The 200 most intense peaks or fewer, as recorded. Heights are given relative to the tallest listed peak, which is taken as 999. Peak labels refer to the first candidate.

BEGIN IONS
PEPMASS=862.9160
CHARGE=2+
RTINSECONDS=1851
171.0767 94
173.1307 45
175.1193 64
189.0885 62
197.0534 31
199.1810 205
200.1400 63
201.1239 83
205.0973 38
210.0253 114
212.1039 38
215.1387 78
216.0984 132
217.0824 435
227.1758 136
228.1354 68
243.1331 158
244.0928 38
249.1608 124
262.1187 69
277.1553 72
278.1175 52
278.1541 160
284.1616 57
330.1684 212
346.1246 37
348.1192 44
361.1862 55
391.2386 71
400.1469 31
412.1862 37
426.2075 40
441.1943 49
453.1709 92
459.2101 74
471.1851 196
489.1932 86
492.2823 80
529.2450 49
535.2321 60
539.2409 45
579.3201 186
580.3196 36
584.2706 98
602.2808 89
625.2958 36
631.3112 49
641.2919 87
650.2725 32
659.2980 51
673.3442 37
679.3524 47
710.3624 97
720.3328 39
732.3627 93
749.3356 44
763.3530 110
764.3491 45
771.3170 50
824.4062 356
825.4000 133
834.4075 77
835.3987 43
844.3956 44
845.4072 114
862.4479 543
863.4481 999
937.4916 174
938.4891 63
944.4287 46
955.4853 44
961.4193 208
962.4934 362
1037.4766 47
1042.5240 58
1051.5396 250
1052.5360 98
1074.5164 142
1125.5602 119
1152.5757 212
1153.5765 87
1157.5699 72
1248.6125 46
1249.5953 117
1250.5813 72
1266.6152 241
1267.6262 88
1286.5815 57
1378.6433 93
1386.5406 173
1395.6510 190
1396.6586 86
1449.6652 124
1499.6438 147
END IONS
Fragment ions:
278.1541  y2
391.2386  y3
492.2823  y4
579.3201  y5
710.3624  y6
824.4062  y7
937.4916  y8
1051.5396  y9
1152.5757  y10
1266.6152  y11
1395.6510  y12
217.0824  b2
330.1684  b3
459.2101  b4
1248.6125  y11-H2O
1249.5953  y11-NH3
625.2958  y11-NH3^2
1378.6433  y12-NH3
441.1943  b4-H2O
771.3170  b7-NH3
189.0885  a2
580.3196  y5+i
938.4891  y8+i
1052.5360  y9+i
1153.5765  y10+i
1267.6262  y11+i
1396.6586  y12+i
Suggested sequence: TDIENTNINMSTIMK - very high
Modifications: none
Elemental formula: C70H121N19O27S2
Mass error: +3.1 ppm
Matched intensity: 34%
Bond coverage: 12 of 14
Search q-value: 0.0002
Order taken from the database: T1-D2, M14-K15

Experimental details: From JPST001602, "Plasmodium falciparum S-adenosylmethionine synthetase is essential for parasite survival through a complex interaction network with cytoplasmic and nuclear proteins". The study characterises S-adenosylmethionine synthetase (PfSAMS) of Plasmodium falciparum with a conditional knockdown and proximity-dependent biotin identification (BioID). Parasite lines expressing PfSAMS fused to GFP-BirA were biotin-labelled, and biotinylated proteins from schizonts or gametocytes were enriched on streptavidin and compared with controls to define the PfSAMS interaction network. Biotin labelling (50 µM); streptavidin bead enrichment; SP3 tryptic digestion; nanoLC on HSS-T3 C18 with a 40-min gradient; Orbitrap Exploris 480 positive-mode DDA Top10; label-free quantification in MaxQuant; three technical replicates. The digesting enzyme was trypsin. The method of fragmentation was HCD.